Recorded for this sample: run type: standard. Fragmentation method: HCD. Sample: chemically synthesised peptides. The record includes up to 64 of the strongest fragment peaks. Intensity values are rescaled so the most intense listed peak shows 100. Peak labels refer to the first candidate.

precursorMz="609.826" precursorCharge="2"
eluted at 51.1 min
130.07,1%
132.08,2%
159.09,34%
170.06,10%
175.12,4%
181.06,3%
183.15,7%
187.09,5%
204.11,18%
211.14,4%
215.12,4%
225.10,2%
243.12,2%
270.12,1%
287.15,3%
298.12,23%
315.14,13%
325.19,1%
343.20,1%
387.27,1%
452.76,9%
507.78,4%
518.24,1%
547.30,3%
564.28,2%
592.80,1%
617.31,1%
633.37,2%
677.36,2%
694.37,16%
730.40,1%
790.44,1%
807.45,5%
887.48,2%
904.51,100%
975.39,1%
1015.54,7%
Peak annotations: 175.12 = y1+; 387.27 = y3+; 547.30 = y4+; 694.37 = y5+; 807.45 = y6+; 904.51 = y7+; 452.76 = y7++; 315.14 = b2+; 887.48 = y7-NH3+; 1015.54 = y8-NH3+; 298.12 = b2-NH3+; 287.15 = a2+; 183.15 = internal PI-CO; 211.14 = internal PI; 518.24 = internal PIFC[Carbamidomethyl]; 617.31 = internal PIFC[Carbamidomethyl]V; 730.40 = internal PIFC[Carbamidomethyl]VL; 159.09 = imm. W
Candidate peptides:
1. WQPIFC[Carbamidomethyl]VLR, probability 99%
Mods: carbamidomethylation on C6
Elemental formula: C58H87N15O12S
Calculated monoisotopic mass: 1217.6379 Da
Bond coverage: 6 of 8